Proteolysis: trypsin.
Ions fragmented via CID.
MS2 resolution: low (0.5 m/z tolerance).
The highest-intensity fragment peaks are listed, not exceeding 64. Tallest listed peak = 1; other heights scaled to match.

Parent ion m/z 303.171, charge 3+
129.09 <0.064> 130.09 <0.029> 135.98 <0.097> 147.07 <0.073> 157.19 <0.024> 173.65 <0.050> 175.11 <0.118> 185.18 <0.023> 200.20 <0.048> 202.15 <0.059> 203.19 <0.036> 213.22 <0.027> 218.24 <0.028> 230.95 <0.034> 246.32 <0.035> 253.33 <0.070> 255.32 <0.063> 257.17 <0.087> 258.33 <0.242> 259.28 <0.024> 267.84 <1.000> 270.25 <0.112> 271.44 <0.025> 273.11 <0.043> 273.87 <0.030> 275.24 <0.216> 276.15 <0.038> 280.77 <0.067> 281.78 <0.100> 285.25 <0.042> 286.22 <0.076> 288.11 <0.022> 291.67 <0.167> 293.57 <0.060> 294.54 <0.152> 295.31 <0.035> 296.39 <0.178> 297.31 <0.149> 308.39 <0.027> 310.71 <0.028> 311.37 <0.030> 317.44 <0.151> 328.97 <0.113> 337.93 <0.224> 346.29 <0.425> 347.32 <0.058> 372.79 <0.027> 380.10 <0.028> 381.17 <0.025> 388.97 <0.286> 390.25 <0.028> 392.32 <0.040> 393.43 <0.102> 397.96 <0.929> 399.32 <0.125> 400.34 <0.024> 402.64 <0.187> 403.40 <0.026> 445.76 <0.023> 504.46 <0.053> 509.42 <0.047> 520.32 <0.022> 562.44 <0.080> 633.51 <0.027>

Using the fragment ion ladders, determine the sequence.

The precursor has m/z 303.171 and charge 3+, which gives a neutral mass of 906.491 Da.

Series: y; read from: C-terminus; start: water plus a proton (19.018):
y2 275.24: +256.22 = a mass that would fit K/Q + K/Q
y3 346.29: +71.05 = A
y4 509.42: +163.13 = Y
Last y ion to MH+: 398.08 = an open gap

From a start of one proton (1.007), the b ions read from the N-terminal end:
b2 270.25: +269.24 = perhaps L/I + R (order unknown)
b3 399.32: +129.07 = E
b4 562.44: +163.12 = Y
Between the last b ion and the whole peptide (MH+ - H2O): 327.05 = an open gap

Result: <269.24>EYA<256.22>, incomplete where a mass is shown.

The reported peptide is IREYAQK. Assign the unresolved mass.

269.24: IR, 269.185 by calculation
256.22: QK, 256.154 by calculation
The peptide's calculated mass is 906.492 Da.

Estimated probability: 99%
Assigned peaks: y(6)++ = 397.96; y(3) = 346.29; y(6)-H2O++ = 388.97; y(2) = 275.24; b(5)++ = 317.44; b(3) = 399.32; b(2) = 270.25; b(4)++ = 281.78; y(2)-H2O = 257.17; b(4) = 562.44; y(4) = 509.42; b(3) isotope = 400.34